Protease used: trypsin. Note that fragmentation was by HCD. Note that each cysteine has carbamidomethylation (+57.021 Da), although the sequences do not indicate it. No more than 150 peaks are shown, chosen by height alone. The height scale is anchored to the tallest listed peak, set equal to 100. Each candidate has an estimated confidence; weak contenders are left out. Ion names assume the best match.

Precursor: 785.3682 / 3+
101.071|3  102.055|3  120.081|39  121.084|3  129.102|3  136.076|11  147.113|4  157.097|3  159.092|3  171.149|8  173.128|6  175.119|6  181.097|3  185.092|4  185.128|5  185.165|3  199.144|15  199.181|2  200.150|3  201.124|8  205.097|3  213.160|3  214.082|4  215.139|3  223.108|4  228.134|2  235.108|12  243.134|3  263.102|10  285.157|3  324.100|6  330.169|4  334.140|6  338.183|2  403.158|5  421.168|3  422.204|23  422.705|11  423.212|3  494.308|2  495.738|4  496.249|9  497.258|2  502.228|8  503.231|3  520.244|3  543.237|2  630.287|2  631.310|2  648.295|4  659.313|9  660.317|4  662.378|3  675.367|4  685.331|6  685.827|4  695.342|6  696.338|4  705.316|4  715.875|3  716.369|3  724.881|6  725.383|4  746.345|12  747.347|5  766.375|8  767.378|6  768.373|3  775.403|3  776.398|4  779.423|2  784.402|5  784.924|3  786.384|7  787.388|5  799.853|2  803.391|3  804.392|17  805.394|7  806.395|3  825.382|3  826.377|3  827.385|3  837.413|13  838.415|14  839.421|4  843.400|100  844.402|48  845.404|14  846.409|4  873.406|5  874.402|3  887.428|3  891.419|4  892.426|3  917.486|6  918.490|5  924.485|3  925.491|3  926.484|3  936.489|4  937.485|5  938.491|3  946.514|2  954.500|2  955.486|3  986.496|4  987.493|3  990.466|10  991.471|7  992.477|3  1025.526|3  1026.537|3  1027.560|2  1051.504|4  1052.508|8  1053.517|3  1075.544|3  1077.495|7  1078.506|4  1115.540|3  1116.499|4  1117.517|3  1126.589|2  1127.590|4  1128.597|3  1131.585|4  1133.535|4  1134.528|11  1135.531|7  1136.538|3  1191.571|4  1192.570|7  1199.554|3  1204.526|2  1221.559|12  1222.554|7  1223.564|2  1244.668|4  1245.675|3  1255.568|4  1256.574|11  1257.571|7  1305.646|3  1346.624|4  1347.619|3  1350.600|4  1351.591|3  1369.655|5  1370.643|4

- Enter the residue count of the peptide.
  The peptide has 22 residues.

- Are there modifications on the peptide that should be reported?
  Yes (deamidation on N1).

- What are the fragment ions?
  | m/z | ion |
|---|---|
| 101.07 | imm Q |
| 102.06 | imm E |
| 120.08 | imm F |
| 121.08 | imm F isotope |
| 129.10 | internal GV-CO |
| 136.08 | imm Y |
| 157.10 | internal GV |
| 173.13 | internal SL-CO |
| 175.12 | y1+ |
| 185.09 | internal PS |
| 201.12 | internal SL |
| 215.14 | internal LE-CO |
| 228.13 | internal VQ |
| 235.11 | a2+ |
| 243.13 | internal LE |
| 263.10 | b2+ |
| 285.16 | internal VQG |
| 334.14 | b3+ |
| 338.18 | y2+ |
| 403.16 | b4-H2O+ |
| 421.17 | b4+ |
| 422.20 | y7++ |
| 422.71 | y7++ isotope |
| 495.74 | y8++ |
| 496.25 | y4+ |
| 502.23 | b5-H2O+ |
| 503.23 | b5-H2O+ isotope |
| 520.24 | b5+ |
| 630.29 | b6-H2O+ |
| 648.30 | b6+ |
| 659.31 | y5+ |
| 660.32 | y5+ isotope |
| 705.32 | b7+ |
| 746.35 | y6+ |
| 747.35 | y6+ isotope |
| 776.40 | a8+ |
| 804.39 | b8+ |
| 805.39 | b8+ isotope |
| 806.40 | b8+ 2nd isotope |
| 825.38 | y15++ |
| 826.38 | y7-NH3+ |
| 827.39 | y7-NH3+ isotope |
| 843.40 | y7+ |
| 844.40 | y7+ isotope |
| 845.40 | y7+ 2nd isotope |
| 846.41 | y7+ 3rd isotope |
| 873.41 | b9-H2O+ |
| 891.42 | b9+ |
| 892.43 | b9+ isotope |
| 986.50 | b10-H2O+ |
| 987.49 | b10-H2O+ isotope |
| 990.47 | y8+ |
| 991.47 | y8+ isotope |
| 992.48 | y8+ 2nd isotope |
| 1077.50 | y9+ |
| 1078.51 | y9+ isotope |
| 1115.54 | b11-H2O+ |
| 1116.50 | b11-NH3+ |
| 1117.52 | y10-NH3+ |
| 1133.54 | b11+ |
| 1134.53 | y10+ |
| 1135.53 | y10+ isotope |
| 1136.54 | y10+ 2nd isotope |
| 1204.53 | y11-NH3+ |
| 1221.56 | y11+ |
| 1222.55 | y11+ isotope |
| 1223.56 | y11+ 2nd isotope |
| 1346.62 | b14-H2O+ |
| 1347.62 | b14-H2O+ isotope |
| 1350.60 | y12+ |

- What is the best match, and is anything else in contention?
  #1 N(deam)FASVQGVSLESGSFPSYSAYR: 0.99

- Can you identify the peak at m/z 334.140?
  The peak at m/z 334.140 belongs to b3+, i.e. the first 3 residues (NFA), charge 1+.

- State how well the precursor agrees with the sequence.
  m/z calculated: 785.3694. Resulting error: -1.5 ppm.